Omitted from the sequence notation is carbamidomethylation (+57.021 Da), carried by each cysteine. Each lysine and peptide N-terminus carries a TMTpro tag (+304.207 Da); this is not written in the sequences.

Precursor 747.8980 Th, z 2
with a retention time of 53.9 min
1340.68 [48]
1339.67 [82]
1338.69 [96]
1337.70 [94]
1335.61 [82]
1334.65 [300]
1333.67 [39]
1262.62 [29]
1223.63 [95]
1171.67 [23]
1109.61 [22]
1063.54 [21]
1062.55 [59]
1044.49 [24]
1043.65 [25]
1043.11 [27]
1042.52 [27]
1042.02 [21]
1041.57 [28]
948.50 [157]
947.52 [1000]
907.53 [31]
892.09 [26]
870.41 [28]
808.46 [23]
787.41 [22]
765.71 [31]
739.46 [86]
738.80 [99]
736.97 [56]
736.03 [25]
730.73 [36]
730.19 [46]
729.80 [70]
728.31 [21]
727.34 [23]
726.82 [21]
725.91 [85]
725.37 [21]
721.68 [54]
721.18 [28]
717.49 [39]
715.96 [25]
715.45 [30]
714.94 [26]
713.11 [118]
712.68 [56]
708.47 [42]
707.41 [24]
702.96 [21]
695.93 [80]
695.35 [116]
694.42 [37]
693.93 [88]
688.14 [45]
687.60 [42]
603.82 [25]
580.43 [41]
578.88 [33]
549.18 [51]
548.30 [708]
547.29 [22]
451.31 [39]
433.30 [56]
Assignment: QDPYTSLNPR (prob. 95%)
Modified residues: only the fixed ones
Chemical formula: C59[13C]7H104N16[15N]2O21
Calculated mass: 1493.7799 Da
Precursor mass error: +1.0 ppm
Bond coverage: 5 of 9
Marked peaks: 433.30 -> b1, 548.30 -> b2, 549.18 -> b2 iso1, 738.80 -> parent-H2O++, 808.46 -> b4, 947.52 -> y8, 948.50 -> y8 iso1, 1062.55 -> y9, 1063.54 -> y9 iso1, 1109.61 -> b7, 1223.63 -> b8

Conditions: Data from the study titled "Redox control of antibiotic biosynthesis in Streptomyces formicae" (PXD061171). Taxonomy: Streptomyces formicae. Experimental condition: material: whole-cell biomass; medium: SFM agar; time: 5 days growth. Proteolysis was carried out with trypsin. Instrument: Orbitrap Eclipse (fragmentation by CID). MS2 resolution: low (0.5 m/z tolerance).